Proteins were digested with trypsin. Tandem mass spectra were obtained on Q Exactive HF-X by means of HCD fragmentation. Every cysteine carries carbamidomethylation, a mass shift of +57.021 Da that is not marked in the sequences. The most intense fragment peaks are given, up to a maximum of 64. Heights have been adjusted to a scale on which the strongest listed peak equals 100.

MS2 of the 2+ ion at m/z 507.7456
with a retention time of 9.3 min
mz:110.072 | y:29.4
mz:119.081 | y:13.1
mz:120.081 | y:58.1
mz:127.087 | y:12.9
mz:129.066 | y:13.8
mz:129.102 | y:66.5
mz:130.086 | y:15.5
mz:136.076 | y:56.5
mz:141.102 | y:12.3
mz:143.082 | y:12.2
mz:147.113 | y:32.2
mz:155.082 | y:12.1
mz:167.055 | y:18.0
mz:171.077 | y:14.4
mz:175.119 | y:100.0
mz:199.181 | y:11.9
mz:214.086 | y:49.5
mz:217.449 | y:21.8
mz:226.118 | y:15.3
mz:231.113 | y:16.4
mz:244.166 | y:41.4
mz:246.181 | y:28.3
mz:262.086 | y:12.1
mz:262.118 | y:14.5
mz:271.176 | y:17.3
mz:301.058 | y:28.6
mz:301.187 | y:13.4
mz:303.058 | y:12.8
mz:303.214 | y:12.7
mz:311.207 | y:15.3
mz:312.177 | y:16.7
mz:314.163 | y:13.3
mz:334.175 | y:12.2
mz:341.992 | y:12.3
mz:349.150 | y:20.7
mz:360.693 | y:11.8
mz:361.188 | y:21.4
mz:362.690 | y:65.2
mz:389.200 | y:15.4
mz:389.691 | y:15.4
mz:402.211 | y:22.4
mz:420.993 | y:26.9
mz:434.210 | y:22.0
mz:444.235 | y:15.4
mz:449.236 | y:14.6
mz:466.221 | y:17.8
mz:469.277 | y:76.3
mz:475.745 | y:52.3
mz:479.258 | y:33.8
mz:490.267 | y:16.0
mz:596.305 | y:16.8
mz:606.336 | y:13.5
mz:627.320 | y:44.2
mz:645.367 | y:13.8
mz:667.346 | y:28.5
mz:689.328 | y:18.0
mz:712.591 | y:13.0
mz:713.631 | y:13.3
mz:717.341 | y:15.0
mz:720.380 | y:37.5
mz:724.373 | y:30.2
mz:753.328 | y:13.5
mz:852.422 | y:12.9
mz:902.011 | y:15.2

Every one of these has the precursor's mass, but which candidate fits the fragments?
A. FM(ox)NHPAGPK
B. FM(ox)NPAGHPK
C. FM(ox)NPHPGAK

Option A. b and y ions matched in the spectrum: 8 for A, 6 for B and 5 for C.

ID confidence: 99%
Ion assignments: 110.072 -> imm(H), 120.081 -> imm(F), 129.102 -> y1-H2O, 130.086 -> y1-NH3, 147.113 -> y1, 226.118 -> int. PAG, 231.113 -> b2-CH4SO, 244.166 -> y2, 301.187 -> y3, 360.693 -> y7²⁺, 402.211 -> y8-CH4SO²⁺, 434.210 -> y8²⁺, 469.277 -> y5, 475.745 -> precursor-CH4SO²⁺, 606.336 -> y6, 720.380 -> y7